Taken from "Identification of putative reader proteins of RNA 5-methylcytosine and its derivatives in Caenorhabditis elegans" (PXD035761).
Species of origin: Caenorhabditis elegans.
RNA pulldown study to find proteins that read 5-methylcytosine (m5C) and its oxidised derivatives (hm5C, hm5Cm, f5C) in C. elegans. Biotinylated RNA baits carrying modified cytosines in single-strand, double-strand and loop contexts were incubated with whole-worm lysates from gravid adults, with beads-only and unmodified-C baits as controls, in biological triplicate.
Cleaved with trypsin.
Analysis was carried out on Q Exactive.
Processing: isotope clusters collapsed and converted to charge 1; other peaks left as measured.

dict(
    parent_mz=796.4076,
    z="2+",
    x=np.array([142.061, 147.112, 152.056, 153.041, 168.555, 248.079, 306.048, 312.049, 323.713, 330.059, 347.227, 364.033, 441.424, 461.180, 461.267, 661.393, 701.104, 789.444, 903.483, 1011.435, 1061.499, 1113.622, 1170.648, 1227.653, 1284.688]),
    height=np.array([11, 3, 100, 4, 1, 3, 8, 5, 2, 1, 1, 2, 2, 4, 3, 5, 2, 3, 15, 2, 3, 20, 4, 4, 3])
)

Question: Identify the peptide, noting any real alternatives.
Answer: GSYGGGPINQSINSIK - 99%

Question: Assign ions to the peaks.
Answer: 147.112 -> y1+, 347.227 -> y3+, 461.180 -> b6-H2O+, 461.267 -> y4+, 661.393 -> y6+, 789.444 -> y7+, 903.483 -> y8+, 1113.622 -> y10+, 1170.648 -> y11+, 1227.653 -> y12+, 1284.688 -> y13+

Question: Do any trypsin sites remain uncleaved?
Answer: Count: 0.

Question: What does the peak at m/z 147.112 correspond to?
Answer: The ion observed at m/z 147.112 is y1+. It represents the last residue (K), charge 1+.

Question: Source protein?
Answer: Nucleolar protein dao-5 (dao-5, Q9XVS4), residues 950 to 965.

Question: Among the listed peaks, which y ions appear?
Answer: y1, y3, y4, y6, y7, y8, y10, y11, y12 and y13.